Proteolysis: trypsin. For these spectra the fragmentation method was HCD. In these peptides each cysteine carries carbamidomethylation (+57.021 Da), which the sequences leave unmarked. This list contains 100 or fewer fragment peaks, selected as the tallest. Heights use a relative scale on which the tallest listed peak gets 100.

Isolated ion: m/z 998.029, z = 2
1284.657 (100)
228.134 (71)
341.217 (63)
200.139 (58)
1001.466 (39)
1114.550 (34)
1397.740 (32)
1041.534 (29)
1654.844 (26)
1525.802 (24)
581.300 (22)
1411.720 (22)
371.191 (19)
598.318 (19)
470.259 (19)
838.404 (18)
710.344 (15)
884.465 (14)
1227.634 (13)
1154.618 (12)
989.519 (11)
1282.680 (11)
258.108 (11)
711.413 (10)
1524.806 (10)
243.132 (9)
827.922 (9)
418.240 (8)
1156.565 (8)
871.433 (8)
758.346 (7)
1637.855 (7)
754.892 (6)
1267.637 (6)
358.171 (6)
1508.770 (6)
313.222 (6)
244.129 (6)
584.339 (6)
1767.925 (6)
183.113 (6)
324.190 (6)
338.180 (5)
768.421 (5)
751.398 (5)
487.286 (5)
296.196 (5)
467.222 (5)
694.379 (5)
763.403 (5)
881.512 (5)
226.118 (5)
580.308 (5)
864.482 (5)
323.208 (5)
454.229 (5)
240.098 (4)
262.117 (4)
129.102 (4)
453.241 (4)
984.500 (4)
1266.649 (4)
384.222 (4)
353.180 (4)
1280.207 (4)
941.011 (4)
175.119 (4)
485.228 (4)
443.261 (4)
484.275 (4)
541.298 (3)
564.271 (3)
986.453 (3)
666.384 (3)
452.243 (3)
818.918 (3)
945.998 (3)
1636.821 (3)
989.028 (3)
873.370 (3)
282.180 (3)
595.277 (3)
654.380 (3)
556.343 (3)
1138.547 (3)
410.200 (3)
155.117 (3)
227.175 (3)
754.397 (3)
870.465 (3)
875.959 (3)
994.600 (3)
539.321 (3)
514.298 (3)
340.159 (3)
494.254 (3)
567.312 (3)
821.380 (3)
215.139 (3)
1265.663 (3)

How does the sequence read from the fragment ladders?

The precursor has m/z 998.029 and charge 2+, which gives a neutral mass of 1994.043 Da.

With water plus a proton (19.018) as the starting point, the y ladder from the C-terminus reads:
y 418.240: +399.222 = a gap that this step does not resolve
y 581.300: +163.060 = Y
y 710.344: +129.044 = E
y 838.404: +128.060 = Q
y 1001.466: +163.062 = Y
y 1114.550: +113.084 = L/I
y 1227.634: +113.084 = L/I
y 1284.657: +57.023 = G
y 1397.740: +113.083 = L/I
y 1525.802: +128.062 = Q
y 1654.844: +129.042 = E
y 1767.925: +113.081 = L/I
Step from the last y ion to MH+: 227.13 = a gap that may be A + R, or L/I + N, or Q + V (this step gives no order)

b ladder, starting at 1.007 for a proton, read from the N-terminus:
b2 228.134: +227.127 = a gap that may be A + R, or L/I + N, or Q + V (this step gives no order)
b3 341.217: +113.083 = L/I
b4 470.259: +129.042 = E
b5 598.318: +128.059 = Q
b7 768.421: +170.103 = a gap that may be A + V, or G + L/I (this step gives no order)
b8 881.512: +113.091 = L/I
b9 994.600: +113.088 = L/I

These singly charged ions give only part of the sequence: <gap 227.127>LEQLGLLYQEY<gap 399.222>. Each L may be isoleucine.

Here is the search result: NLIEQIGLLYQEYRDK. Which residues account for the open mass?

227.127 = NL (calculated 227.127)
399.222 = RDK (calculated 399.223)
Its calculated mass is 1994.047 Da, and the precursor gives 1994.043.

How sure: confident, 99%
Fragment assignments:
129.102 y1-H2O
200.139 a2
215.139 internal-IE-CO
227.175 internal-LI
228.134 b2
240.098 internal-EQ-H2O
243.132 internal-IE
244.129 y2-H2O
258.108 internal-EQ
313.222 a3
323.208 b3-H2O
324.190 b3-NH3
341.217 b3
353.180 internal-IEQ-H2O
371.191 internal-IEQ
418.240 y3
470.259 b4
484.275 internal-LIEQ
564.271 y4-NH3
580.308 b5-H2O
581.300 y4
598.318 b5
694.379 b6-NH3
710.344 y5
751.398 b7-NH3
754.397 y12-H2O(2+)
754.892 y12-NH3(2+)
763.403 y12(2+)
768.421 b7
818.918 y13-H2O(2+)
821.380 y6-NH3
827.922 y13(2+)
838.404 y6
864.482 b8-NH3
875.959 y14-NH3(2+)
881.512 b8
884.465 y14(2+)
941.011 y15(2+)
989.028 parent-H2O(2+)
989.519 parent-NH3(2+)
994.600 b9
1001.466 y7
1114.550 y8
1227.634 y9
1266.649 y10-H2O
1267.637 y10-NH3
1284.657 y10
1397.740 y11
1508.770 y12-NH3
1525.802 y12
1636.821 y13-H2O
1654.844 y13
1767.925 y14